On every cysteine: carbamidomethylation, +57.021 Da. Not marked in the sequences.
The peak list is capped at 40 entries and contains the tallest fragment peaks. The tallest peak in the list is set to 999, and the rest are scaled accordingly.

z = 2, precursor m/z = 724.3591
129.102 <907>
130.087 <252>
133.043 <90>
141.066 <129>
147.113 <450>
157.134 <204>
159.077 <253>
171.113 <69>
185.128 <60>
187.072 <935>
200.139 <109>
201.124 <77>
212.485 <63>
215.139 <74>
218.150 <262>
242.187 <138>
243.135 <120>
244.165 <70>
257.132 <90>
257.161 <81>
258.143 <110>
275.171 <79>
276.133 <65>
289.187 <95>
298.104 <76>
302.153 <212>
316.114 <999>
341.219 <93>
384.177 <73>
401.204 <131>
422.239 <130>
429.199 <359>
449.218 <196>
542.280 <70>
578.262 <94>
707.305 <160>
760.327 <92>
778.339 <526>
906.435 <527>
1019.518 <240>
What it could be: {"GEELLKAEECAAK": "99%"}
Molecular formula: C60H102N16O23S
Calculated monoisotopic mass: 1446.7024 Da
Error: +0.8 ppm
Share of listed intensity explained: 83%
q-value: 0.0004
Neutral mass: 1446.704 Da
Order not fixed by the main ion series: G1-E2
Ions assigned:
m/z 129.102: y1-H2O
m/z 130.087: y1-NH3
m/z 133.043: Imm-C(cam)
m/z 147.113: y1
m/z 159.077: a2
m/z 187.072: b2
m/z 200.139: y2-H2O
m/z 201.124: y2-NH3
m/z 215.139: int(EL-CO)
m/z 218.150: y2
m/z 242.187: int(LK)
m/z 243.135: int(EL)
m/z 289.187: y3
m/z 298.104: b3-H2O
m/z 316.114: b3
m/z 401.204: a4
m/z 429.199: b4
m/z 449.218: y4
m/z 542.280: b5
m/z 578.262: y5
m/z 707.305: y6
m/z 760.327: y7-H2O
m/z 778.339: y7
m/z 906.435: y8
m/z 1019.518: y9

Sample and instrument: Enzyme used for proteolysis: trypsin. Analysis was carried out on Q Exactive.